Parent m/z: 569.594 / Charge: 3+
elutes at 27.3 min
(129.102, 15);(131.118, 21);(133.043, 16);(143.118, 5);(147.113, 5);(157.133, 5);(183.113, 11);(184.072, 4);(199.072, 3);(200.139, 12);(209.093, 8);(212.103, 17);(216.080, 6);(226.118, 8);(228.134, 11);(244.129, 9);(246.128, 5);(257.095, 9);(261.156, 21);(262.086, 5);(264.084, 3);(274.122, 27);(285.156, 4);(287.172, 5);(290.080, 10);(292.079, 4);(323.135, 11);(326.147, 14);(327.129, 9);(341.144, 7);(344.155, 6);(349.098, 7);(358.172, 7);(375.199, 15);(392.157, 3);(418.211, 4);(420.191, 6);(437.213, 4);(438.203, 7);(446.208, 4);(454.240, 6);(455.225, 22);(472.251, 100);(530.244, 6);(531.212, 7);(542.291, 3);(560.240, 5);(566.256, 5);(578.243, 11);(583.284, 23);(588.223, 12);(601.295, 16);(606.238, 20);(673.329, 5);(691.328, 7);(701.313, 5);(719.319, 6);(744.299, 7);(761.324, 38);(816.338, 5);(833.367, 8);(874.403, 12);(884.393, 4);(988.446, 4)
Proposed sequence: LC[Carbamidomethyl]MGSGLNLC[Carbamidomethyl]EPNNK
Reliability: 99%
PTMs: carbamidomethylation on C2 and carbamidomethylation on C10; Cleavages seen: 10 of 14; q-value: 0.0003
Peaks accounted for: 147.113 [y1]; 261.156 [y2]; 375.199 [y3]; 472.251 [y4]; 601.295 [y5]; 761.324 [y6]; 874.403 [y7]; 988.446 [y8]; 274.122 [b2]; 606.238 [b6]; 719.319 [b7]; 833.367 [b8]; 129.102 [y1-H2O]; 244.129 [y2-NH3]; 358.172 [y3-NH3]; 454.240 [y4-H2O]; 455.225 [y4-NH3]; 583.284 [y5-H2O]; 744.299 [y6-NH3]; 588.223 [b6-H2O]; 701.313 [b7-H2O]; 816.338 [b8-NH3]; 246.128 [a2]; 578.243 [a6]; 691.328 [a7]; 200.139 [LN-CO internal]; 212.103 [PN internal]; 228.134 [LN internal]; 262.086 [C[Carbamidomethyl]E-CO internal]; 264.084 [C[Carbamidomethyl]M-CO internal]; 285.156 [GLN internal]; 290.080 [C[Carbamidomethyl]E internal]; 292.079 [C[Carbamidomethyl]M internal]; 323.135 [EPN-H2O internal]; 326.147 [PNN internal]; 341.144 [EPN internal]; 349.098 [C[Carbamidomethyl]MG internal]; 133.043 [imm(C(cam))]

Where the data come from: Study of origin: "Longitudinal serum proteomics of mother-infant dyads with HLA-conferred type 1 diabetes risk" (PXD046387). The sample analysed here came from Homo sapiens. The peptides come from proteins digested with trypsin. Tandem mass spectra were obtained on Q Exactive HF by means of HCD fragmentation.